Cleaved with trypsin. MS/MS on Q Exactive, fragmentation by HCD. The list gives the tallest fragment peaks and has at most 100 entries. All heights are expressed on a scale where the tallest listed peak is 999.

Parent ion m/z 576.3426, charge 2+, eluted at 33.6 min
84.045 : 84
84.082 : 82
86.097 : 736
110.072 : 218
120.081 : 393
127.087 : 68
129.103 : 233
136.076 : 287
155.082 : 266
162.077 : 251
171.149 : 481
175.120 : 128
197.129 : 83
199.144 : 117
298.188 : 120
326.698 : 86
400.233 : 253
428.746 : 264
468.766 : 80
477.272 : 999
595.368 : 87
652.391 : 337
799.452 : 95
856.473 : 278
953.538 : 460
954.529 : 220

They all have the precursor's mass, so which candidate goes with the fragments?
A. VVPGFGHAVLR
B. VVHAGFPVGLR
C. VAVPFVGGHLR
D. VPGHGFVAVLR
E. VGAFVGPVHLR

Best fit: A

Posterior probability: 0.99
Labelled peaks: 86.097 = immonium L/I; 110.072 = immonium H; 120.081 = immonium F; 127.087 = int(PG-CO); 155.082 = int(PG); 171.149 = a2; 175.120 = y1; 197.129 = int(VP); 199.144 = b2; 298.188 = y5 2+; 326.698 = y6 2+; 400.233 = y7 2+; 428.746 = y8 2+; 477.272 = y9 2+; 595.368 = y5; 652.391 = y6; 799.452 = y7; 856.473 = y8; 953.538 = y9